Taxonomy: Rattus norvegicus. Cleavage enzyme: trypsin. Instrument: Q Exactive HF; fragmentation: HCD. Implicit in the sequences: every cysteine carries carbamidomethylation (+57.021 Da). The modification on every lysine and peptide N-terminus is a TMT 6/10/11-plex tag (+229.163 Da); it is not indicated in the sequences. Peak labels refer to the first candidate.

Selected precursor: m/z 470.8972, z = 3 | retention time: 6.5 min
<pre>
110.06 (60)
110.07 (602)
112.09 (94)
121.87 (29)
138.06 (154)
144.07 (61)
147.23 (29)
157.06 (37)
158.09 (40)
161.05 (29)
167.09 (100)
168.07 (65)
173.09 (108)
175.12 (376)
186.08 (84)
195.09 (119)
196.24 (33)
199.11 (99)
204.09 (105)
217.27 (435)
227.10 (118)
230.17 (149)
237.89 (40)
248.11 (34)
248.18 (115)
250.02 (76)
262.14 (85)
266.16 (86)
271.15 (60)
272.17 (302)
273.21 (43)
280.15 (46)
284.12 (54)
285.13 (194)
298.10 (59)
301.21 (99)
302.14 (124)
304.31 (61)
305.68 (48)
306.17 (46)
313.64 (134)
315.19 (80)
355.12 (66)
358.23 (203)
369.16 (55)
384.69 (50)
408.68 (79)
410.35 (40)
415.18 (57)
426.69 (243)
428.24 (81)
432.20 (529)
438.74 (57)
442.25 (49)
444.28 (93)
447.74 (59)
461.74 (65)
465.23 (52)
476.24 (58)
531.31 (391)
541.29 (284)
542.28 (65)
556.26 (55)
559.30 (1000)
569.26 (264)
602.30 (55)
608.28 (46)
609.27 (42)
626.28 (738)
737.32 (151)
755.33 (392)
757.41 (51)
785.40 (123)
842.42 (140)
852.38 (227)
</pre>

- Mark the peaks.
  110.07 → immonium H
112.09 → immonium R-NH3
158.09 → y1-NH3
167.09 → internal GH-CO
175.12 → y1
195.09 → internal GH
199.11 → internal PE-CO
227.10 → internal PE
230.17 → cleaved tag
272.17 → y2
273.21 → a1
284.12 → internal PEG
285.13 → y4^2+
298.10 → internal HC
301.21 → b1
313.64 → y5^2+
355.12 → internal GHC
358.23 → b2
369.16 → y6-H2O^2+
415.18 → y3-NH3
426.69 → y7^2+
432.20 → y3
444.28 → a3
531.31 → a4
541.29 → b4-H2O
542.28 → b4-NH3
559.30 → b4
569.26 → y4
626.28 → y5
737.32 → y6-H2O
755.33 → y6
757.41 → a6
785.40 → b6
842.42 → b7
852.38 → y7

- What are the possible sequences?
  AGNSPEGHCPR
Match probability: 99%

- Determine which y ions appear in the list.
  y1, y2, y3, y4, y5, y6 and y7.

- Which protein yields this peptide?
  Selenocysteine-specific elongation factor (Eefsec, A0A8I6AN39), residues 385 to 395.

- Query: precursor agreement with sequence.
  Using the theoretical m/z of 470.8964, one obtains an error of +1.8 ppm.

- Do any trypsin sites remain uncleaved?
  No missed cleavages.